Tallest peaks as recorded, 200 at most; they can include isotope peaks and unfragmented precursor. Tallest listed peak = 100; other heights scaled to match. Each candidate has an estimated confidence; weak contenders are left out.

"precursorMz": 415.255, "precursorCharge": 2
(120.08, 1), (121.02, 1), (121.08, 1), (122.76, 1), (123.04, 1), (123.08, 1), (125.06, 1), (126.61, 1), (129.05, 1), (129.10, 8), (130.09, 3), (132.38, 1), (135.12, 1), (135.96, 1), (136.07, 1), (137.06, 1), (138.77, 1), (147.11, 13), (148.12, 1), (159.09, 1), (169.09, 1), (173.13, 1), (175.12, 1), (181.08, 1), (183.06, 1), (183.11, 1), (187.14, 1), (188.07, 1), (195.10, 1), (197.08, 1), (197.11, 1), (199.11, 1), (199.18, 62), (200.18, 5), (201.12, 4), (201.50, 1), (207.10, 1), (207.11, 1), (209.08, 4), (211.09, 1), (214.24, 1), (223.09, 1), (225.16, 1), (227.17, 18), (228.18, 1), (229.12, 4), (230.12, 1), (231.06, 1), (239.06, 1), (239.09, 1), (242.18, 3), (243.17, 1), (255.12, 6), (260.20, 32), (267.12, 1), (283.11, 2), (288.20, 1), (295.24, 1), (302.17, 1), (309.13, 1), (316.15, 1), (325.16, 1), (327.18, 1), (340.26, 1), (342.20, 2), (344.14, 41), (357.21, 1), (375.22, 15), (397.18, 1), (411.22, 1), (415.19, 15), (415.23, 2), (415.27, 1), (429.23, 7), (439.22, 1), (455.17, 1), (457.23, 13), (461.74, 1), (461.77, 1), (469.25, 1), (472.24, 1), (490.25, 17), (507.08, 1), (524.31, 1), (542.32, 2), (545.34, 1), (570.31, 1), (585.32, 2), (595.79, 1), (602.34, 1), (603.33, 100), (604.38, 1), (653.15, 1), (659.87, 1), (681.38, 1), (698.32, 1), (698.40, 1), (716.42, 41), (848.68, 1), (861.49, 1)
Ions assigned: 147.11 = y1; 260.20 = y2; 375.22 = y3; 490.25 = y4; 603.33 = y5; 302.17 = y5++; 716.42 = y6; 227.17 = b2; 340.26 = b3; 570.31 = b5; 129.10 = y1-H2O; 130.09 = y1-NH3; 242.18 = y2-H2O; 243.17 = y2-NH3; 357.21 = y3-H2O; 472.24 = y4-H2O; 585.32 = y5-H2O; 698.40 = y6-H2O; 199.18 = a2; 542.32 = a5; 201.12 = int LD-CO; 229.12 = int LD; 231.06 = int DD; 342.20 = int LLD; 344.14 = int LDD; 457.23 = int LLDD; 148.12 = y1 iso1; 200.18 = a2 iso1; 228.18 = b2 iso1; 230.12 = int LD iso1
Top hit: LLLDDLK
Est. probability: 65%
Other candidates: LLIDDLK, probability 35%

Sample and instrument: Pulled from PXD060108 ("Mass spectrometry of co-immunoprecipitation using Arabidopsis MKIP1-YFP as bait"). Material from Arabidopsis thaliana was analysed. Soluble leaf proteins immunoprecipitated with anti-YFP µMACS beads; TCA precipitation, microwave trypsin digestion, optional Phoenix cleanup; nanoAcquity C18 90-min gradient, Q Exactive DDA top12 HCD; MaxQuant. Sample details: strain: Col-0; extract: anti-YFP co-immunoprecipitate. The digest was prepared with trypsin. Instrument | Q Exactive. Fragment m/z values are singly charged equivalents where a charge could be assigned, and as recorded otherwise.